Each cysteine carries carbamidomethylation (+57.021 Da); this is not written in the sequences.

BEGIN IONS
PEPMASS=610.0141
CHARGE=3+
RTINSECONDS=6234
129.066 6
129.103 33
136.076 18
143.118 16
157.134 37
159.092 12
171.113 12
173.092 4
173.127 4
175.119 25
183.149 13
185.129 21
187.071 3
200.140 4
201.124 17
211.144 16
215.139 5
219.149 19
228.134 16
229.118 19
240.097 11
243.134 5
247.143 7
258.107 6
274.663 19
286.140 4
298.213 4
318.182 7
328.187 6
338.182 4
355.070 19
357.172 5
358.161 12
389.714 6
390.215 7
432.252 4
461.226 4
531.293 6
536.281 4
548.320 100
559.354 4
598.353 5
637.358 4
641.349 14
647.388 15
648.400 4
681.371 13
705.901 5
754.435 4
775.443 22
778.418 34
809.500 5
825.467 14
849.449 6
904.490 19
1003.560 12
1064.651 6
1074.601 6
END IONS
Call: ALLEDVLAVEQVPLYR [99%]
Molecular formula: C84H138N20O25
Calculated monoisotopic mass: 1827.0142 Da
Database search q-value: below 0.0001
Protein: DUSAM domain-containing protein (MXAN_1118, Q1DD95)
Protein positions: 96-111
Organism: Myxococcus xanthus
Ions assigned: 136.076 imm(Y) | 143.118 int(AV-CO) | 157.134 a2 | 171.113 int(AV) | 175.119 y1 | 183.149 int(PL-CO) | 185.129 b2 | 200.140 int(QV-CO) | 201.124 int(VE-CO) | 211.144 int(PL) | 215.139 int(LE-CO) | 228.134 int(QV) | 229.118 int(VE) | 240.097 int(EQ-H2O) | 243.134 int(LE) | 258.107 int(EQ) | 274.663 y4++ | 298.213 b3 | 328.187 int(DVL) | 338.182 y2 | 358.161 int(LED) | 531.293 y4-NH3 | 548.320 y4 | 641.349 b6 | 647.388 y5 | 754.435 b7 | 775.443 y6 | 825.467 b8 | 904.490 y7 | 1003.560 y8 | 1074.601 y9

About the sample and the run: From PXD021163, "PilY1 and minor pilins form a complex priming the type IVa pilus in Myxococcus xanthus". The sample analysed here came from Myxococcus xanthus DK 1622. Sample details: strain: DK1622 derivative. The enzyme used for digestion was trypsin. These spectra were measured on Q Exactive.